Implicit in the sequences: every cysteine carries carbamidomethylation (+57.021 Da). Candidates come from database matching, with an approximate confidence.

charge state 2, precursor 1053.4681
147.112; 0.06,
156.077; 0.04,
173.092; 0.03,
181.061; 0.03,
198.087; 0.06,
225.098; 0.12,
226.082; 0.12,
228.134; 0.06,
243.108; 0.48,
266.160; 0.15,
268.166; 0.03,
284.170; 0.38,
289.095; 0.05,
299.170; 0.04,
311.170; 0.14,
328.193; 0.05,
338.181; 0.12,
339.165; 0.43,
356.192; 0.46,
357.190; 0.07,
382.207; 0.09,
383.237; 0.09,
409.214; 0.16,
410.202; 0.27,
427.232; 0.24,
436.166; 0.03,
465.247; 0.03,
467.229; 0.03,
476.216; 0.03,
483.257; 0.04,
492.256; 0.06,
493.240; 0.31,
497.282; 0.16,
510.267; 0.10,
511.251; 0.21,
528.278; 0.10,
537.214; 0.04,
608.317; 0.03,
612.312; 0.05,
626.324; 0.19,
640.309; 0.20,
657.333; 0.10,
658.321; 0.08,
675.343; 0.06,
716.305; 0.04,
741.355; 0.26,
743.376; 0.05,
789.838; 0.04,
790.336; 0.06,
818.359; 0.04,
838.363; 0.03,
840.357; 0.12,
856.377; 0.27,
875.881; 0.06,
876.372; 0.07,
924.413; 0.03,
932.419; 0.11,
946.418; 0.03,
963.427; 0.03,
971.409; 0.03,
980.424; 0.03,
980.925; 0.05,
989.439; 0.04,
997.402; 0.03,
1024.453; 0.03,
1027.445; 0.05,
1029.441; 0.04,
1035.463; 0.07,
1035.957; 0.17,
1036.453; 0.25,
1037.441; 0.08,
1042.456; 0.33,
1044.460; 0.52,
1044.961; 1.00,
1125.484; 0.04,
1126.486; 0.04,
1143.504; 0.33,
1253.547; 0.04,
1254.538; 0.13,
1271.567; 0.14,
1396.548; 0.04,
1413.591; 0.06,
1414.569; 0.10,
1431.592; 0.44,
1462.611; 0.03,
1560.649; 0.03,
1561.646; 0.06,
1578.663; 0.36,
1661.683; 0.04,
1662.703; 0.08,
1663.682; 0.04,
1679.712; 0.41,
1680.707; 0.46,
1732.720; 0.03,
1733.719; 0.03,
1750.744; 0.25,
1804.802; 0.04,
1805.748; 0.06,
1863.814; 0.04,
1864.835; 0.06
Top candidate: QNLATFCQTWDDENVHK [secure, 99%]
Mods: only the fixed ones
Theoretical neutral mass: 2104.9273 Da
Precursor mass error: -2.7 ppm
Explained intensity: 83%
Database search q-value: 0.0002
Peak assignments: y1 (147.112); int(AT) (173.092); b2-H2O (225.098); b2-NH3 (226.082); int(NL) (228.134); b2 (243.108); y2-H2O (266.160); y2 (284.170); int(CQ) (289.095); int(NLA) (299.170); a3 (328.193); b3-H2O (338.181); b3-NH3 (339.165); b3 (356.192); y3 (383.237); b4-H2O (409.214); b4-NH3 (410.202); b4 (427.232); int(FCQ) (436.166); y4 (497.282); b5-H2O (510.267); b5-NH3 (511.251); b5 (528.278); int(TFCQ) (537.214); y5-H2O (608.317); y5 (626.324); b6-H2O (657.333); b6-NH3 (658.321); b6 (675.343); y11^2+ (716.305); y6 (741.355); y12^2+ (789.838); y12^2+ isotope (790.336); b7-NH3 (818.359); y7-H2O (838.363); y13^2+ (840.357); y7 (856.377); y14^2+ (875.881); y15^2+ (932.419); b8-NH3 (946.418); b8 (963.427); b16-H2O^2+ (971.409); b16^2+ (980.424); y16-NH3^2+ (980.925); y16^2+ (989.439); y8-H2O (1024.453); y8 (1042.456); prec-H2O^2+ (1044.460); prec-NH3^2+ (1044.961); y9-H2O (1125.484); y9-NH3 (1126.486); y9 (1143.504); y10-H2O (1253.547); y10-NH3 (1254.538); y10 (1271.567); y11-H2O (1413.591); y11-NH3 (1414.569); y11 (1431.592); b12-H2O (1462.611); y12-H2O (1560.649); y12-NH3 (1561.646); y12 (1578.663); y13-H2O (1661.683); y13-NH3 (1662.703); y13 (1679.712); y13 isotope (1680.707); y14-H2O (1732.720); y14-NH3 (1733.719); y14 (1750.744); b15-NH3 (1805.748); y15 (1863.814)

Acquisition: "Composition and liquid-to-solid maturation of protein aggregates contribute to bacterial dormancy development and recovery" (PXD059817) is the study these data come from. Taxon: Escherichia coli. Sample details: material: cells; extract: insoluble protein aggregates (detergent-washed pellet). The proteins underwent trypsin digestion. Data were collected on Q Exactive HF.